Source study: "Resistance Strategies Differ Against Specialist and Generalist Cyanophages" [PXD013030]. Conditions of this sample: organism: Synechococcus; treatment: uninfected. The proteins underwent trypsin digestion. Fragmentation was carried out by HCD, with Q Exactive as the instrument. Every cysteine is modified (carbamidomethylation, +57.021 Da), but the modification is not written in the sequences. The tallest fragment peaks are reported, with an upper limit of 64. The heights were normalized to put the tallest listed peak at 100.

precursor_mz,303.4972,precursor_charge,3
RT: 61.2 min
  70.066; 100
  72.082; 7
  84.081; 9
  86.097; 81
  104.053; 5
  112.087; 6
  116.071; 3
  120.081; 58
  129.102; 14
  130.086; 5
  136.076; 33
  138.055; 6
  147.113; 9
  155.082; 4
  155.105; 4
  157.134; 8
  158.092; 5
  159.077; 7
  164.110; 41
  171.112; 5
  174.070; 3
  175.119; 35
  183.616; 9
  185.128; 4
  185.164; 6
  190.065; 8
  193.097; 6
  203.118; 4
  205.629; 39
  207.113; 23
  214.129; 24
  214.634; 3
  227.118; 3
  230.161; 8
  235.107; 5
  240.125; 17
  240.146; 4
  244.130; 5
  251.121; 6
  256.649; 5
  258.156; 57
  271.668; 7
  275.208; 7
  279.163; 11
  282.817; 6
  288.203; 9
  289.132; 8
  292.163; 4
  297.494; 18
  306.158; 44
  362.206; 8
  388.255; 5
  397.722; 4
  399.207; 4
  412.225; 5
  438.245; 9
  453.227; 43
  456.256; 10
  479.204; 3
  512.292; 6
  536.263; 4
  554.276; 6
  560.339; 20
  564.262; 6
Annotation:
  70.07 imm P
  104.05 imm M
  112.09 imm R-NH3
  120.08 imm F
  158.09 y1-NH3
  175.12 y1
  227.12 y3++
  230.16 a2
  240.15 b2-H2O
  258.16 b2
  289.13 y2-NH3
  297.49 precursor-H2O+++
  306.16 y2
  438.25 b4-H2O
  453.23 y3
  456.26 b4
  536.26 y4-H2O
  554.28 y4
Putative peptide: RTPTFMR
Estimated confidence: very strong, 99%
PTMs: none
Share of listed intensity explained: 45%
Bonds covered: 5 of 6
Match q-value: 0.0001
Neutral mass: 907.470 Da